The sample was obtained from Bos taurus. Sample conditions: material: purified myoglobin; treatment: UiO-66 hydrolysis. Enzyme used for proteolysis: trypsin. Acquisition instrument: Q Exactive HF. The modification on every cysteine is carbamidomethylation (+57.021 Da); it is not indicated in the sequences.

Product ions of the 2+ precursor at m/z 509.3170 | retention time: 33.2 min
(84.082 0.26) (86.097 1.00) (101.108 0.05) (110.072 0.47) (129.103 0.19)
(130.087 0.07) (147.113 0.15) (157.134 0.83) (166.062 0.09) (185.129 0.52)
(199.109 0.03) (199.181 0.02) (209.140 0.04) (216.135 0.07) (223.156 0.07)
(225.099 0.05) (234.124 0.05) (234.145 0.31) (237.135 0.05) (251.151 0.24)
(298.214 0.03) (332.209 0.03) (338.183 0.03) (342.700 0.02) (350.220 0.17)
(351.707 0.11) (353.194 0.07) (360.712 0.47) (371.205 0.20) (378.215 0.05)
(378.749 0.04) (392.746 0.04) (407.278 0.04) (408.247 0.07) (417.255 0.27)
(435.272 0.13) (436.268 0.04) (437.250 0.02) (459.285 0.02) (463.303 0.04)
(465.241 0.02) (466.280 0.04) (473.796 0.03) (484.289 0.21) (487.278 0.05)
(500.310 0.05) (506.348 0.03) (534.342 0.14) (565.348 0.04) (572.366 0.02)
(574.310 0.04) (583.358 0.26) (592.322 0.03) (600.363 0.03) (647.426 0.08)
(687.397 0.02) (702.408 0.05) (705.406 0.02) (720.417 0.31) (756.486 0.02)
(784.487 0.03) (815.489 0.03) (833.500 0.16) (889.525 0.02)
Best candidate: AIIHVLHSK, 0.99
Modified residues: none; Formula: C47H80N14O11; Monoisotopic mass: 1016.6131 Da; Backbone bonds with an ion: 8 of 8; Protein match: Myoglobin (MB, P68082); Position in protein: 111-119; Neutral mass: 1016.619 Da
Explained peaks: 84.08: Imm-K-NH3, 86.10: Imm-L/I, 101.11: Imm-K, 110.07: Imm-H, 129.10: y1-H2O, 130.09: y1-NH3, 147.11: y1, 157.13: a2, 185.13: b2, 209.14: int. HV-CO, 216.14: y2-H2O, 223.16: int. IH-CO, 225.10: int. HS, 234.15: y2, 237.14: int. HV, 251.15: int. IH, 298.21: b3, 338.18: int. LHS, 350.22: int. IHV, 351.71: y6-H2O++, 353.19: y3-H2O, 360.71: y6++, 371.21: y3, 392.75: b7++, 407.28: a4, 408.25: y7-H2O++, 417.26: y7++, 435.27: b4, 437.25: int. VLHS, 463.30: int. IIHV, 466.28: y4-H2O, 473.80: y8++, 484.29: y4, 487.28: int. HVLH, 500.31: precursor-H2O++, 506.35: a5, 534.34: b5, 565.35: y5-H2O, 583.36: y5, 647.43: b6, 702.41: y6-H2O, 720.42: y6, 756.49: a7, 784.49: b7, 815.49: y7-H2O, 833.50: y7